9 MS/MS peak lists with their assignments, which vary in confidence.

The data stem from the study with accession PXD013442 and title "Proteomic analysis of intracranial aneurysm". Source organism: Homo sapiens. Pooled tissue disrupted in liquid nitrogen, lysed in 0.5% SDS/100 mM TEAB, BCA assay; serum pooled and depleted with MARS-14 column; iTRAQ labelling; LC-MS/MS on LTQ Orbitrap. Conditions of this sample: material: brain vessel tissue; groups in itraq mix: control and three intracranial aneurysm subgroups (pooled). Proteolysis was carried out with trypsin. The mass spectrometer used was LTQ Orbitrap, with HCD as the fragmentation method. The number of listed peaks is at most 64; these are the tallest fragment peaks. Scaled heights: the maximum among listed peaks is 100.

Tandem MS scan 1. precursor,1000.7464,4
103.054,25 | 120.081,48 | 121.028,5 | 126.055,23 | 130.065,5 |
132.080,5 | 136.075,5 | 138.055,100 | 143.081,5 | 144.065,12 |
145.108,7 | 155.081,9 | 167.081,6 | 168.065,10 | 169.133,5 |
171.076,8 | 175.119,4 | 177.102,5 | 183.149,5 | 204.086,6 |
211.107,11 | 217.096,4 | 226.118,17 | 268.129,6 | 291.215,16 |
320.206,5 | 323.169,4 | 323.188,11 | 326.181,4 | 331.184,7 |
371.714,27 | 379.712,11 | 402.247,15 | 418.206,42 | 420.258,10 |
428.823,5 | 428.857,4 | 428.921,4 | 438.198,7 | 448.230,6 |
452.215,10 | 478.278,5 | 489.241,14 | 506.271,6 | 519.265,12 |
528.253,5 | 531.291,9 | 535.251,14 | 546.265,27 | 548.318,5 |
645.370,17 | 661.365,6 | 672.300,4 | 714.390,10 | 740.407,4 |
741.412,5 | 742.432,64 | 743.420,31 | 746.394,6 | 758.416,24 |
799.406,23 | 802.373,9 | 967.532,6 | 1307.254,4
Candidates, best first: {"(+144.10)-TGDAGPVGP(+15.99)P(+15.99)GPP(+15.99)GPP(+15.99)GPPGPPSAGFDFSFLPQPPQEK(+144.10)": "doubtful, 10%", "(+144.10)-TGDAGPVGP(+15.99)P(+15.99)GPP(+15.99)GPPGPP(+15.99)GPPSAGFDFSFLPQPPQEK(+144.10)": "doubtful, 10%", "(+144.10)-TGDAGPVGPP(+15.99)GP(+15.99)P(+15.99)GPP(+15.99)GPPGPPSAGFDFSFLPQPPQEK(+144.10)": "doubtful, 5%", "(+144.10)-TGDAGPVGPP(+15.99)GP(+15.99)P(+15.99)GPPGPP(+15.99)GPPSAGFDFSFLPQPPQEK(+144.10)": "doubtful, 5%"}
Measured neutral mass: 3998.956 Da
Explained peaks under the best match: 120.081 imm. F, 143.081 int(GP(+15.99)-CO), 145.108 tag ion, 155.081 int(GP), 171.076 int(GP(+15.99)), 211.107 int(PP(+15.99)), 226.118 int(PQ), 268.129 int(P(+15.99)GP), 291.215 y1, 323.169 int(PQP), 323.188 y4++, 371.714 y5++, 402.247 y2-H2O, 418.206 b3, 420.258 y2, 438.198 int(P(+15.99)GPP(+15.99)G), 452.215 int(PPQE), 489.241 b4, 528.253 b5-H2O, 531.291 y3-NH3, 535.251 int(P(+15.99)GPP(+15.99)GP), 546.265 b5, 548.318 y3, 645.370 y4, 799.406 b8, 967.532 y7

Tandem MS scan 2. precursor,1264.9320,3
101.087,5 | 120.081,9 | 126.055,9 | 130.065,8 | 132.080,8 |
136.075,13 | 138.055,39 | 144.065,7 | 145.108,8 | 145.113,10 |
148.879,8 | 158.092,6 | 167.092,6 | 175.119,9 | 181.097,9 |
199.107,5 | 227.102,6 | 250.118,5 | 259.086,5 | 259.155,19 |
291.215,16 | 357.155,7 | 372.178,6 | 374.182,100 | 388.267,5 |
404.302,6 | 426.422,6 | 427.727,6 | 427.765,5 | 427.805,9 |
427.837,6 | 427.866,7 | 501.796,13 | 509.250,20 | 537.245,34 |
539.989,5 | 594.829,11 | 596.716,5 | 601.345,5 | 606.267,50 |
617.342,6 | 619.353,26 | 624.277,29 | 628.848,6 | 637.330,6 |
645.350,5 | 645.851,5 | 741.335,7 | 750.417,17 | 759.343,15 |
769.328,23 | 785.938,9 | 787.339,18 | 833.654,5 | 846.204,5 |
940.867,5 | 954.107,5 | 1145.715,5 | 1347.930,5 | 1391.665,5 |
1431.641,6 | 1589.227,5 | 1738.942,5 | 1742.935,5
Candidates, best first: none found
Measured neutral mass: 3791.774 Da

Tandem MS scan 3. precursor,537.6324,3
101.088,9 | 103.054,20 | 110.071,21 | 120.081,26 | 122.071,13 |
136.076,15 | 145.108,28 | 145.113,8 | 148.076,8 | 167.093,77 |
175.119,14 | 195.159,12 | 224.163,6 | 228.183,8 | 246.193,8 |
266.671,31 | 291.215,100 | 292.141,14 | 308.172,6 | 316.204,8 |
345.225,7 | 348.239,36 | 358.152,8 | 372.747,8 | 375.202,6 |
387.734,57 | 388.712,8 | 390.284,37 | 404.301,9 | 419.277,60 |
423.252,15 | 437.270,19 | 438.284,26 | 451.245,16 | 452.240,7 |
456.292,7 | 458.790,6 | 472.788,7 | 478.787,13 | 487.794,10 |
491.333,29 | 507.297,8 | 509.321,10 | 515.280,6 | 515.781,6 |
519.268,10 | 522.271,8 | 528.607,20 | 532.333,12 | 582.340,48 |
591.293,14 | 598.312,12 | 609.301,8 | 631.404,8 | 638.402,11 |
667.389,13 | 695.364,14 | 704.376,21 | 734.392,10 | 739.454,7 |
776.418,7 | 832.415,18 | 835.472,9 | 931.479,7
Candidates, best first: {"(+144.10)-TEFSIIH(+57.02)YAGK(+144.10)": "fairly confident, 90%"}
Formula: C69[13C]6H115N17[15N]2O20; Mass error: +2.8 ppm; Explained intensity: 39%; Protein match: Myosin-11 (MYH11, P35749); Measured neutral mass: 1609.875 Da; Order not fixed by the main ion series: T1-E2
Explained peaks: 110.071 imm. H, 120.081 imm. F, 136.076 imm. Y, 145.108 tag ion, 291.215 y1, 348.239 y2, 375.202 b2, 388.712 y5++, 419.277 y3, 515.280 b7++, 515.781 b7++ M+1, 522.271 b3, 582.340 y4, 591.293 b4-H2O, 609.301 b4, 704.376 b5-H2O, 776.418 y5, 835.472 b6

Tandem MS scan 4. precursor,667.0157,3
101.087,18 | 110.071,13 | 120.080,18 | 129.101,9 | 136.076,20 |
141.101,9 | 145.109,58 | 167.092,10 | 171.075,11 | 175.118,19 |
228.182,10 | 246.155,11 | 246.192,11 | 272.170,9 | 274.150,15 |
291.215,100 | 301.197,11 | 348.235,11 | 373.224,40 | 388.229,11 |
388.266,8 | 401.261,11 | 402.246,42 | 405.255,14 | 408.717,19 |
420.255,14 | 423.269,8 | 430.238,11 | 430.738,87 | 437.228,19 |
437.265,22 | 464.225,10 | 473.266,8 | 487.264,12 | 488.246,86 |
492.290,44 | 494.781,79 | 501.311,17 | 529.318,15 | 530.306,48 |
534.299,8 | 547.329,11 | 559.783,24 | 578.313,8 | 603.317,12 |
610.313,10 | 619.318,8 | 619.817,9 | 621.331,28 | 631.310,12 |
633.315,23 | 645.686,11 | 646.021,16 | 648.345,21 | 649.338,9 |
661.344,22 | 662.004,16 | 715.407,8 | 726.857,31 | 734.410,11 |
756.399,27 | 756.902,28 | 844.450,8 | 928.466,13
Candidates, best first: {"(+144.10)-EVDLK(+144.10)DYE(+57.02)DQQK(+144.10)": "tentative, 55%", "(+144.10)-EVDLK(+144.10)DYED(+57.02)QQK(+144.10)": "doubtful, 15%", "(+144.10)-VNK(+144.10)DDEEFIESNK(+144.10)": "doubtful, 5%"}
Measured neutral mass: 1998.025 Da
Explained peaks under the best match: 136.076 imm. Y, 145.109 tag ion, 246.155 a1, 274.150 b1, 291.215 y1, 373.224 b2, 388.229 int(K(+144.10)D), 401.261 y2-H2O, 402.246 y2-NH3, 437.265 b5++, 488.246 b3, 494.781 b6++, 501.311 int(DLK(+144.10)), 529.318 y3-H2O, 530.306 y3-NH3, 547.329 y3, 661.344 p-NH3+++, 726.857 b9++, 756.399 y9++, 756.902 y9++ M+1

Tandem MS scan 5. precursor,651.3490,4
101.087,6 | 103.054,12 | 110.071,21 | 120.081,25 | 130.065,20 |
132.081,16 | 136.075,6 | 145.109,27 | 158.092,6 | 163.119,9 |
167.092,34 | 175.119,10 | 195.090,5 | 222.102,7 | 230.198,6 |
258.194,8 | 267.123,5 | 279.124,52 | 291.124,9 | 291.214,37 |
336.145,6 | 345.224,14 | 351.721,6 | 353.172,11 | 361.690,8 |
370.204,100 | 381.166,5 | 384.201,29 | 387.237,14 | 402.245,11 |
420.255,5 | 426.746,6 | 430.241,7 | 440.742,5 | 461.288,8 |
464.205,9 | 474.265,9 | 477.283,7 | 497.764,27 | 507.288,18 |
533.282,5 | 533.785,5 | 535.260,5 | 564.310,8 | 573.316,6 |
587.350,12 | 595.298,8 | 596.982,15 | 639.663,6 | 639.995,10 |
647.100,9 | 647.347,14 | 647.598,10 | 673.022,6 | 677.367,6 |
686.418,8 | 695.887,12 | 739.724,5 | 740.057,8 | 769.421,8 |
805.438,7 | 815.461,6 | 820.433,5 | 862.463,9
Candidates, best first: {"(+144.10)-IEWH(+57.02)LNAFSTK(+144.10)DEVIEAVR": "leaning, 75%"}
Measured neutral mass: 2601.367 Da
Explained peaks: 110.071 imm. H, 120.081 imm. F, 145.109 tag ion, 158.092 y1-NH3, 175.119 y1, 230.198 a1, 258.194 b1, 345.224 y3, 384.201 b4++, 387.237 b2, 440.742 b5++, 474.265 y4, 497.764 b6++, 533.282 b7++, 533.785 b7++ M+1, 573.316 b3, 587.350 y5, 639.663 b13+++, 639.995 b13+++ M+1, 647.100 p-NH3++++, 647.347 p-NH3++++ M+1, 647.598 p-NH3++++ M+2, 677.367 y16+++, 686.418 y6, 695.887 y11++, 769.421 y12++, 815.461 y7, 862.463 b5-H2O

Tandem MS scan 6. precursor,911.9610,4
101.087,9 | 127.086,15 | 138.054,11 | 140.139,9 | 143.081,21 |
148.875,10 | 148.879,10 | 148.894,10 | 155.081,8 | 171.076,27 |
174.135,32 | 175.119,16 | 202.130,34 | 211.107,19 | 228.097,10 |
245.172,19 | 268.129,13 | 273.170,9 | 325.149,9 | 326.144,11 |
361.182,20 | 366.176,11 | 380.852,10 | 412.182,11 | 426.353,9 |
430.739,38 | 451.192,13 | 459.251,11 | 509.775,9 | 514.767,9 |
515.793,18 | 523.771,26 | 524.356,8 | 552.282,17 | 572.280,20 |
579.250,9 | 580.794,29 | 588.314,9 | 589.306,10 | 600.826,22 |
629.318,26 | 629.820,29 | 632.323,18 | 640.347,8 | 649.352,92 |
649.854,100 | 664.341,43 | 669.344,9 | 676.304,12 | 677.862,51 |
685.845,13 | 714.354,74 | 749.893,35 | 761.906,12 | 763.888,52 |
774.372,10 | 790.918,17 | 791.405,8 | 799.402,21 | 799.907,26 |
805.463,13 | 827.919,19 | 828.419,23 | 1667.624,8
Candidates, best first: {"(+144.10)-GAP(+15.99)GEK(+144.10)GEGGP(+15.99)P(+15.99)GVAGPP(+15.99)GGSGPAGPP(+15.99)GP(+15.99)QGVK(+144.10)GER": "doubtful, 35%"}
Measured neutral mass: 3643.815 Da
Explained peaks: 127.086 int(GP-CO), 143.081 int(P(+15.99)G-CO), 155.081 int(GP), 171.076 int(P(+15.99)G), 174.135 a1, 175.119 y1, 202.130 b1, 211.107 int(PP(+15.99)), 228.097 int(GGP(+15.99)), 245.172 a2, 268.129 int(GPP(+15.99)), 273.170 b2, 325.149 int(GPP(+15.99)G), 361.182 y3, 412.182 int(P(+15.99)GP(+15.99)Q), 515.793 y8++, 572.280 b5, 588.314 int(EK(+144.10)GE), 600.826 y10++, 629.318 b11++, 629.820 b11++ M+1, 640.347 y11-H2O++, 649.352 y11++, 649.854 y11++ M+1, 664.341 y20+++, 669.344 y12-NH3++, 677.862 y12++, 685.845 b12++, 714.354 b13++, 761.906 y14++, 763.888 b14++, 799.402 b15++, 799.907 b15++ M+1, 827.919 b16++, 828.419 b16++ M+1

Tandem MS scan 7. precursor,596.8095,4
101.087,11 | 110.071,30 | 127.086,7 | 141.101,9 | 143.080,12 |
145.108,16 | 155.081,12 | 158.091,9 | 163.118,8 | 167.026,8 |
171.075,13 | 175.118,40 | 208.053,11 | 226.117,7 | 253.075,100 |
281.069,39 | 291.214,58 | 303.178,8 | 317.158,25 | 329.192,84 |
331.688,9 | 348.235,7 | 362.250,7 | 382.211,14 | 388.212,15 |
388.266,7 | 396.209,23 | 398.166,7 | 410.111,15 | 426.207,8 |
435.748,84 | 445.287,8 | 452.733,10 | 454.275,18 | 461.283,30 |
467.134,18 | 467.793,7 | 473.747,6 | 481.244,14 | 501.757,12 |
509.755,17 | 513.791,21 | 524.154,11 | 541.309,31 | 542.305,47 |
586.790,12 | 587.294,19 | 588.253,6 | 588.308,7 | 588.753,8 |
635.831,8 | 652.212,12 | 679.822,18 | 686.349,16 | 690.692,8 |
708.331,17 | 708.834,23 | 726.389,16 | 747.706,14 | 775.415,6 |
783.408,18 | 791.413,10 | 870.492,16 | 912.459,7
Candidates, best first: not identified
Measured neutral mass: 2383.209 Da

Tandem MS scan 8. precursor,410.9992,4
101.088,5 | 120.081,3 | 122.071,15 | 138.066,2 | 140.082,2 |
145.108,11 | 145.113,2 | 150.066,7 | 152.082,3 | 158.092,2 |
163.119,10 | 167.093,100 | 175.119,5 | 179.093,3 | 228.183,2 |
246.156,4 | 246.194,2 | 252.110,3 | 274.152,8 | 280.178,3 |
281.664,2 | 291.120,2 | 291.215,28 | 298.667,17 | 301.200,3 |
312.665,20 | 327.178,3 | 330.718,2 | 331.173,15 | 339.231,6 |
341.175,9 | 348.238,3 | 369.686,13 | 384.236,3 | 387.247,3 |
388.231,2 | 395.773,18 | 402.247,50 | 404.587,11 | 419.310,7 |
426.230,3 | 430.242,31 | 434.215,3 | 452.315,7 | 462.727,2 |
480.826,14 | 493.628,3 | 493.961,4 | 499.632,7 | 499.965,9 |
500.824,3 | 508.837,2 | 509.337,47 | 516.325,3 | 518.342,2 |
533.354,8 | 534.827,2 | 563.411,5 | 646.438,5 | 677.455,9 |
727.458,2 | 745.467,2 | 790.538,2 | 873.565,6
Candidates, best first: {"(+144.10)-EGVH(+57.02)GGLINK(+144.10)K(+144.10)": "fairly confident, 90%"}
Formula: C64[13C]9H125N20[15N]3O19; Mass error: -3.5 ppm; Explained intensity: 55%; Protein match: Profilin-1 (PFN1, P07737); Measured neutral mass: 1639.968 Da; Order not fixed by the main ion series: none
Explained peaks: 145.108 tag ion, 246.156 a1, 252.110 int(H(+57.02)G), 274.152 b1, 291.215 y1, 312.665 b4++, 330.718 y3-NH3++, 331.173 b2, 339.231 y3++, 341.175 b5++, 369.686 b6++, 387.247 int(NK(+144.10)), 395.773 y4++, 402.247 a3, 404.587 y8+++, 426.230 b7++, 430.242 b3, 452.315 y5++, 480.826 y6++, 500.824 y7-NH3++, 509.337 y7++, 563.411 y2, 677.455 y3, 790.538 y4

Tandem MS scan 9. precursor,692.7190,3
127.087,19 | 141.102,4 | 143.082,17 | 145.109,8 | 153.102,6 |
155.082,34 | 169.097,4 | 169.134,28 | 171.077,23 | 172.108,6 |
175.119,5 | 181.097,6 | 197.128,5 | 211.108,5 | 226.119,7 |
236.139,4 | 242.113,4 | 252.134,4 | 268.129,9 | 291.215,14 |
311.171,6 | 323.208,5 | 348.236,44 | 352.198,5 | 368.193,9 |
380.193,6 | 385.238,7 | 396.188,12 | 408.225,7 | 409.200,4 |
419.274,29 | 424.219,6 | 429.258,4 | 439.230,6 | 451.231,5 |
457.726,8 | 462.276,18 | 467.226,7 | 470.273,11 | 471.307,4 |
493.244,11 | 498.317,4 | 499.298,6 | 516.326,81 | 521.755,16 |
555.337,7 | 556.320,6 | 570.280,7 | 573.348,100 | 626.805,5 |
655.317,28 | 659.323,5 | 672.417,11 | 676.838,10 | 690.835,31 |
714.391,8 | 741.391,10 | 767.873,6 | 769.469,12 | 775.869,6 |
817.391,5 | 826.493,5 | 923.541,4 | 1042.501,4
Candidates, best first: {"(+144.10)-TGPVGPQGPAGK(+144.10)P(+15.99)GPEGLR": "doubtful, 30%"}
Measured neutral mass: 2075.135 Da
Explained peaks: 145.109 tag ion, 175.119 y1, 471.307 a4, 499.298 b4, 556.320 b5, 741.391 y7